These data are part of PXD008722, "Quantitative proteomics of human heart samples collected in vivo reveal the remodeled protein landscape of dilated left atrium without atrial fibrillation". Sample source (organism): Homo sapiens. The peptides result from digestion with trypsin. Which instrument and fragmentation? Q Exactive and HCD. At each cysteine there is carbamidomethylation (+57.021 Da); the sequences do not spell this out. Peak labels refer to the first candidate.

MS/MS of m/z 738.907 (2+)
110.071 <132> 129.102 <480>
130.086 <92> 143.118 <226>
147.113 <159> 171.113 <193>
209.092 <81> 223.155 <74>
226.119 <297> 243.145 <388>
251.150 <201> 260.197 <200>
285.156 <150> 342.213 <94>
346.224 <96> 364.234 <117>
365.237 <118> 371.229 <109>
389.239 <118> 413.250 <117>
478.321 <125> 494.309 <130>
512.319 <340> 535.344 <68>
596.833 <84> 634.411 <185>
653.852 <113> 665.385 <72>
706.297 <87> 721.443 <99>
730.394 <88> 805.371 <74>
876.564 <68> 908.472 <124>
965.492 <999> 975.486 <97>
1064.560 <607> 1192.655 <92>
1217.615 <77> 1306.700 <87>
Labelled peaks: 147.113 is y1 +K, 260.197 is y2 +L, 389.239 is y3 +E, 665.385 is y5 +YI, 908.472 is y8 +GGE, 965.492 is y9 +G, 1064.560 is y10 +V, 1192.655 is y11 +K, 596.833 is y11++, 1306.700 is y12 +N, 653.852 is y12++, 171.113 is b2 +AV, 285.156 is b3 +N, 413.250 is b4 +K, 512.319 is b5 +V, 975.486 is b10, 1217.615 is b12 +IE, 129.102 is y1-H2O, 130.086 is y1-NH3, 371.229 is y3-H2O, 494.309 is b5-H2O, 143.118 is a2, 730.394 is p-NH3++, 243.145 is internal NK, 342.213 is internal VNK
Match: AVNKVGGGEYIELK
Assignment confidence: secure
Mods: none | Formula: C66H109N17O21 | Monoisotopic mass: 1475.7984 Da | Backbone bonds with an ion: 10 of 13 | Precursor neutral mass: 1475.799 Da